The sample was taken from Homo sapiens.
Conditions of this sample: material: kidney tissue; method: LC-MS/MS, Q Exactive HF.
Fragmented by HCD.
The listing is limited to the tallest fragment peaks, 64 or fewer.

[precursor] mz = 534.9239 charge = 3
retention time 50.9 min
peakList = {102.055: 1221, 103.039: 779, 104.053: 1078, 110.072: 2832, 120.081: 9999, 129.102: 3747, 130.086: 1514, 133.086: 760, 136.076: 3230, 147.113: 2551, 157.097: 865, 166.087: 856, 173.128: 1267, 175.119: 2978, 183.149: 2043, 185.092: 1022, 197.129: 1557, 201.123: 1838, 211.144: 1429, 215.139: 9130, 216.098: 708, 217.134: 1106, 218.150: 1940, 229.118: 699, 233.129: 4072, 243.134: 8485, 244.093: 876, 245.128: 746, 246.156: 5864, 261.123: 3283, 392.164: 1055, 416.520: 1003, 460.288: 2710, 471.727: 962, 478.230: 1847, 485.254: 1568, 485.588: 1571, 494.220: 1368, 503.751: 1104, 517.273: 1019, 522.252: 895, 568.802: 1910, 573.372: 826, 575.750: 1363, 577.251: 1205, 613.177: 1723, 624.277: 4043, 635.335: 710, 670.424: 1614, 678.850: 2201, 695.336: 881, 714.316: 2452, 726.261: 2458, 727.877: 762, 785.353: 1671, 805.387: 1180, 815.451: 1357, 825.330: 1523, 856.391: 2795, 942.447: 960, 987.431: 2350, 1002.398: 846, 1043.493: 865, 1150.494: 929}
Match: LEIPYMAAHESDAR
ID confidence: confident
Formula: C69H107N19O23S
Calculated mass: 1601.7508 Da
Mass error: -0.6 ppm
Bonds covered: 10 of 13
Neutral mass: 1601.750 Da
Residues whose order the peaks leave open: L1-E2, E10-D12
Ion assignments: 102.055 E immonium, 104.053 M immonium, 110.072 H immonium, 136.076 Y immonium, 175.119 y1, 183.149 internal-IP-28, 211.144 internal-IP, 215.139 a2, 216.098 y4-17^2, 233.129 internal-PY-28, 243.134 b2, 246.156 y2, 261.123 internal-PY, 392.164 internal-PYM, 416.520 y11^3, 494.220 y9^2, 575.750 y10^2, 577.251 y5, 624.277 y11^2, 714.316 y6, 785.353 y7, 856.391 y8, 987.431 y9, 1150.494 y10